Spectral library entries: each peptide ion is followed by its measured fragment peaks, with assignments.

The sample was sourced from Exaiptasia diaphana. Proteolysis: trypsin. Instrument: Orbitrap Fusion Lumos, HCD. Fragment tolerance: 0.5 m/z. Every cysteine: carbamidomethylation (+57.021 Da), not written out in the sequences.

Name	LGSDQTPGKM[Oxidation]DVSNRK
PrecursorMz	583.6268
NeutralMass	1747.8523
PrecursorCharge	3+
#,mass/charge,Height,ion
1,129.04,44,y_1-H2O+
2,130.00,11,
3,143.04,11,a_2+
4,146.99,11,y_1+
5,171.09,23,b_2+
6,243.99,7,
7,283.07,10,
8,373.10,8,b_4+
9,453.33,9,
10,454.19,7,
11,467.11,7,
12,471.01,9,
13,489.05,10,
14,498.02,8,
15,499.00,9,
16,501.40,14,
17,502.31,11,
18,504.19,19,y_4+
19,505.32,9,y_4+ M+1
20,510.00,8,
21,511.01,10,
22,514.39,7,
23,518.10,7,
24,519.24,7,
25,521.25,9,
26,526.10,11,
27,527.08,15,y_14+++
28,527.91,7,
29,529.34,10,
30,530.52,7,
31,531.52,9,
32,533.54,7,
33,534.72,8,
34,537.78,8,
35,538.95,8,
36,540.07,13,
37,542.41,26,
38,543.31,9,
39,544.92,7,
40,546.20,14,
41,547.30,7,
42,548.29,7,
43,549.06,7,
44,551.42,7,
45,552.50,12,
46,555.24,7,
47,556.23,9,
48,557.05,13,
49,560.57,7,
50,562.09,16,
51,563.18,11,
52,565.59,19,
53,566.41,17,
54,571.61,9,
55,572.66,8,
56,574.38,88,y_10++
57,575.26,38,
58,576.12,8,
59,577.79,21,precursor-H2O+++
60,578.55,15,
61,592.60,10,
62,602.10,8,b_6+
63,603.23,16,y_5+
64,624.76,18,y_11++
65,625.69,13,
66,648.36,8,
67,671.28,7,a_7+
68,673.18,9,
69,680.05,21,
70,680.97,12,
71,688.93,16,y_12++
72,696.14,7,
73,714.51,12,
74,718.29,15,y_6+
75,723.39,7,
76,745.37,10,
77,746.41,18,y_13++
78,747.41,10,
79,754.44,8,
80,757.97,20,
81,758.83,8,
82,760.08,8,
83,770.46,7,
84,777.26,7,
85,777.90,10,
86,786.54,34,
87,787.48,11,
88,789.99,42,y_14++
89,790.86,13,
90,801.07,9,
91,809.22,13,
92,809.84,14,
93,818.52,100,y_15++
94,819.38,32,
95,865.35,10,y_7+
96,874.30,7,
97,899.23,7,
98,1083.49,7,
99,1147.47,14,y_10+
100,1148.44,9,y_10+ M+1
END
Confidence in the match: confident

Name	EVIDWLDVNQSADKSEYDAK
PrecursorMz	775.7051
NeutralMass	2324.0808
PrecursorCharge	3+
#,mass/charge,Height,ion
1,120.09,15,
2,129.13,38,y_1-H2O+
3,130.07,22,
4,136.10,25,immonium Y
5,143.04,83,
6,147.09,23,y_1+
7,159.01,52,immonium W
8,175.07,30,
9,183.07,30,
10,186.10,16,
11,187.05,19,
12,193.10,26,
13,200.13,17,y_2-H2O+
14,201.08,96,a_2+
15,202.03,15,
16,211.06,18,b_2-H2O+
17,215.08,14,
18,218.12,47,y_2+
19,229.09,73,b_2+
20,230.07,15,
21,244.10,13,
22,258.02,18,
23,272.10,15,
24,274.05,18,
25,286.15,21,
26,290.16,14,
27,300.11,15,
28,302.05,31,
29,303.06,13,
30,306.11,24,
31,333.16,13,y_3+
32,334.10,12,
33,398.12,13,
34,415.17,33,
35,439.22,17,b_4-H2O+
36,444.14,19,
37,496.21,19,y_4+
38,530.14,18,
39,562.14,15,
40,563.20,17,
41,585.32,13,
42,612.28,13,
43,624.31,12,
44,625.22,17,y_5+
45,628.28,14,
46,629.25,17,
47,643.17,12,b_5+
48,649.32,13,
49,655.33,13,
50,660.93,13,
51,669.36,14,
52,676.22,22,
53,677.24,14,
54,678.40,30,y_12++
55,683.49,14,
56,712.21,25,y_6+
57,713.19,15,y_6+ M+1
58,728.01,32,y_13++
59,729.04,15,
60,740.27,16,
61,744.23,13,
62,754.25,12,
63,757.30,21,
64,758.30,17,
65,759.42,13,
66,761.27,24,
67,766.44,13,
68,767.36,13,
69,785.52,80,y_14++
70,786.34,18,
71,833.26,13,
72,840.29,21,y_7+
73,842.02,83,y_15++
74,843.04,22,
75,869.43,13,
76,874.33,22,
77,876.29,19,
78,877.31,13,
79,934.98,71,y_16++
80,935.93,36,
81,955.36,18,y_8+
82,966.37,100,
83,967.36,48,
84,992.49,78,y_17++
85,993.36,22,
86,1026.37,16,y_9+
87,1048.71,20,
88,1049.59,36,
89,1051.51,13,
90,1080.43,17,
91,1084.55,16,b_9+
92,1113.36,31,y_10+
93,1114.38,15,y_10+ M+1
94,1137.42,29,
95,1138.35,25,
96,1216.39,13,
97,1265.50,15,
98,1266.47,15,
99,1355.39,12,y_12+
100,1380.52,12,
END
Confidence in the match: confident

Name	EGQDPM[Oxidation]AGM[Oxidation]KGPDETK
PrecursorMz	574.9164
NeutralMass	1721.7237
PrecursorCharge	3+
#,mass/charge,Height,ion
1,129.04,83,y_1-H2O+
2,129.98,26,
3,147.08,37,y_1+
4,169.04,14,
5,186.07,15,
6,200.08,42,
7,201.03,22,
8,228.10,15,
9,244.12,15,
10,297.12,28,
11,430.25,13,b_4+
12,431.80,29,
13,432.84,13,
14,443.13,16,
15,457.47,14,
16,461.50,19,y_8++
17,467.64,14,
18,472.41,15,
19,479.97,14,
20,481.85,17,
21,487.02,14,
22,489.85,17,y_9++
23,492.02,15,
24,493.09,28,
25,494.34,18,
26,499.09,31,
27,500.13,20,
28,501.06,16,
29,502.51,18,
30,504.75,20,
31,509.08,22,
32,511.71,14,
33,513.07,32,y_14+++
34,513.95,26,
35,515.10,15,
36,516.13,14,
37,517.23,21,
38,518.33,21,
39,520.37,14,
40,521.79,84,
41,522.85,33,
42,523.77,21,
43,525.35,36,y_10++
44,526.54,22,
45,528.42,18,
46,529.81,14,
47,530.94,13,
48,533.51,24,
49,534.52,17,
50,535.57,26,
51,536.87,18,
52,539.26,27,b_10++
53,540.04,17,
54,542.40,30,
55,543.47,19,
56,544.63,14,
57,546.93,53,
58,548.01,17,
59,553.15,25,
60,554.20,15,
61,556.30,28,
62,557.32,57,
63,562.64,17,
64,565.39,63,
65,566.50,56,
66,567.64,18,
67,568.32,36,
68,569.31,29,
69,570.10,13,
70,594.00,19,
71,612.36,14,
72,615.35,60,
73,647.41,100,y_12++
74,648.28,22,
75,665.11,14,
76,668.53,21,
77,672.90,20,
78,673.90,21,b_13++
79,682.18,14,
80,683.15,16,
81,687.23,14,
82,690.93,16,
83,704.42,17,
84,705.28,21,
85,717.13,16,
86,725.46,15,
87,730.04,16,
88,731.30,14,
89,733.13,17,
90,737.92,22,
91,738.88,32,
92,746.50,20,
93,747.40,71,
94,748.39,35,
95,774.13,18,
96,775.97,15,
97,779.33,14,
98,797.37,17,y_15++
99,798.57,16,
100,830.35,14,
END
Confidence in the match: confident

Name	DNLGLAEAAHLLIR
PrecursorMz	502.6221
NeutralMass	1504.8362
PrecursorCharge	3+
#,mass/charge,Height,ion
1,120.13,36,
2,129.15,22,
3,130.09,24,
4,133.10,52,
5,136.13,19,
6,143.13,39,
7,147.13,16,
8,149.07,22,
9,171.10,21,
10,173.12,67,
11,175.11,37,y_1+
12,177.12,22,
13,185.12,31,
14,187.18,100,
15,195.09,18,
16,199.11,23,
17,201.12,24,
18,202.13,18,
19,213.08,20,
20,215.11,46,
21,227.12,21,
22,230.08,69,b_2+
23,242.12,19,
24,256.06,18,
25,261.12,18,
26,281.03,46,
27,283.14,17,
28,284.12,20,
29,288.15,26,y_2+
30,299.07,60,
31,302.05,17,
32,326.22,31,
33,330.12,29,
34,331.11,16,
35,339.04,17,
36,341.13,16,
37,343.12,17,b_3+
38,345.05,17,
39,355.10,29,
40,356.11,16,
41,359.03,18,
42,361.88,17,
43,371.07,22,
44,373.12,21,
45,374.14,16,
46,383.11,25,
47,384.15,16,
48,387.19,16,
49,389.13,35,
50,390.09,18,
51,395.32,43,
52,397.35,35,y_7++
53,401.16,38,y_3+
54,402.21,18,
55,415.01,54,
56,419.16,16,
57,438.24,17,
58,439.20,19,
59,441.22,16,
60,449.13,18,
61,452.97,34,
62,456.09,18,
63,457.15,29,
64,458.23,24,
65,461.79,23,y_8++
66,462.53,16,
67,466.00,22,
68,467.07,24,
69,468.21,16,
70,474.08,30,
71,475.19,22,
72,480.24,17,
73,484.17,51,
74,485.13,54,
75,486.11,19,
76,488.19,20,
77,490.17,23,
78,491.19,17,
79,494.02,34,
80,497.23,75,
81,497.94,34,
82,514.27,22,y_4+
83,529.26,29,
84,553.93,31,y_10++
85,582.29,63,y_11++
86,583.05,38,
87,612.29,25,
88,636.26,33,
89,651.31,32,y_5+
90,652.25,17,y_5+ M+1
91,676.21,51,
92,677.29,21,
93,722.36,30,y_6+
94,725.37,46,
95,789.35,62,
96,790.33,32,
97,793.36,35,y_7+
98,794.40,18,y_7+ M+1
99,922.40,24,y_8+
100,993.42,22,y_9+
END
Confidence in the match: confident